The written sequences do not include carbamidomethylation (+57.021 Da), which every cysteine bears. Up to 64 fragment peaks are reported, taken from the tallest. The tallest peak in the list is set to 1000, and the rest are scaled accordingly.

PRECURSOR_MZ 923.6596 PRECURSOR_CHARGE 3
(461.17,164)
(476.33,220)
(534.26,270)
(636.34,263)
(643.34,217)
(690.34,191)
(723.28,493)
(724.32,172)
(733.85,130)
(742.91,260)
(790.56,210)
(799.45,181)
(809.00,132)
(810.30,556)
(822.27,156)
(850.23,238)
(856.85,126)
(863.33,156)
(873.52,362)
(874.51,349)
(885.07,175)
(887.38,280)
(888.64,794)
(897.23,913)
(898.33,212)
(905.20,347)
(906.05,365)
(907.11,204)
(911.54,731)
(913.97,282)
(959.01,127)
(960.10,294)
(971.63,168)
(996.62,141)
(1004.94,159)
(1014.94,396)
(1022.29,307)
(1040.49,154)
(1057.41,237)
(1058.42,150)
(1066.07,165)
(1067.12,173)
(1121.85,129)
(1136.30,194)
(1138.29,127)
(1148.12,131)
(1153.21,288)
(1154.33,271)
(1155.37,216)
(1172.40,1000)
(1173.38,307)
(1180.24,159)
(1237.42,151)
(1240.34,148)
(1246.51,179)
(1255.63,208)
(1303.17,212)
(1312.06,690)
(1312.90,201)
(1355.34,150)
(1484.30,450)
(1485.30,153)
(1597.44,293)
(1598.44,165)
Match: CDGQNDCGDMSDEIDCSSSCSELK, 99%
Elemental formula: C101H161N31O50S5; Theoretical neutral mass: 2767.9612 Da; Explained intensity: 57%; Bonds covered: 17 of 23; Protein match: Sushi, von Willebrand factor type A, EGF and pentraxin domain-containing protein 1 (A0A8W8JQB4); Protein positions: 194-217; Protein's organism: Magallana gigas; Precursor neutral mass: 2767.957 Da; Residues the ladder does not order: C1-Q4, N5-D6, G8-D9, S21-E22
Peak identities: 461.17 -> b4 | 476.33 -> y4 | 636.34 -> y5 | 643.34 -> y11²⁺ | 723.28 -> y6 | 724.32 -> y6+i | 733.85 -> b13-H2O²⁺ | 742.91 -> b13²⁺ | 799.45 -> b14²⁺ | 809.00 -> y14²⁺ | 810.30 -> y7 | 850.23 -> b7 | 856.85 -> b15²⁺ | 897.23 -> y8 | 898.33 -> y8+i | 1014.94 -> b18-H2O²⁺ | 1022.29 -> b9 | 1040.49 -> y18²⁺ | 1057.41 -> y9 | 1058.42 -> y9+i | 1136.30 -> b10-NH3 | 1138.29 -> b20-H2O²⁺ | 1153.21 -> b10 | 1172.40 -> y10 | 1173.38 -> y10+i | 1240.34 -> b11 | 1246.51 -> b22-H2O²⁺ | 1255.63 -> b22²⁺ | 1312.06 -> b23²⁺ | 1355.34 -> b12 | 1484.30 -> b13 | 1485.30 -> b13+i | 1597.44 -> b14 | 1598.44 -> b14+i

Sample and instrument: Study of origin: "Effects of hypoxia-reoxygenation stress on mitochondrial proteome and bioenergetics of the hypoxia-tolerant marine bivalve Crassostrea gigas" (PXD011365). Taxonomy: Magallana gigas. Experimental condition: material: gill mitochondria; extract: phosphoprotein-enriched mitochondrial proteins. The protease here was trypsin. MS2 resolution: low (0.5 m/z tolerance).